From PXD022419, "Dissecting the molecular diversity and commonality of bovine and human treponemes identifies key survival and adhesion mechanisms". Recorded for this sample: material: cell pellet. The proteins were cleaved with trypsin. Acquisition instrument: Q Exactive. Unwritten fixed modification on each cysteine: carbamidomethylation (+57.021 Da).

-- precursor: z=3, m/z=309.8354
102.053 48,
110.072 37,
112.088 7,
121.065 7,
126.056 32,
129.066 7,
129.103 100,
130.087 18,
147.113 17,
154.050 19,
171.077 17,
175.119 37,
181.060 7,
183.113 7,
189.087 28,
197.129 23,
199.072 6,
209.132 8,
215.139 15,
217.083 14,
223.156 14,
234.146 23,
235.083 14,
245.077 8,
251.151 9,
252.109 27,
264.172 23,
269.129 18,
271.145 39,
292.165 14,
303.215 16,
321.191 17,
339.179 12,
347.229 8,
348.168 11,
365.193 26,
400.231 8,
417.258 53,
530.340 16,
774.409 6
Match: SELNHISK (good)
Modified residues: none
Molecular formula: C39H66N12O14
Calculated monoisotopic mass: 926.4821 Da
Share of listed intensity explained: 31%
Cleavages seen: 4 of 7
Measured neutral mass: 926.484 Da
Matched peaks:
102.053 48 "?",
110.072 37 "H immonium",
112.088 7 "?",
121.065 7 "?",
126.056 32 "?",
129.066 7 "?",
129.103 100 "y1-H2O",
130.087 18 "y1-NH3",
147.113 17 "y1",
154.050 19 "?",
171.077 17 "?",
175.119 37 "?",
181.060 7 "?",
183.113 7 "?",
189.087 28 "a2",
197.129 23 "?",
199.072 6 "b2-H2O",
209.132 8 "?",
215.139 15 "?",
217.083 14 "b2",
223.156 14 "?",
234.146 23 "y2",
235.083 14 "?",
245.077 8 "?",
251.151 9 "?",
252.109 27 "?",
264.172 23 "?",
269.129 18 "?",
271.145 39 "?",
292.165 14 "?",
303.215 16 "?",
321.191 17 "?",
339.179 12 "?",
347.229 8 "y3",
348.168 11 "?",
365.193 26 "?",
400.231 8 "?",
417.258 53 "?",
530.340 16 "?",
774.409 6 "?"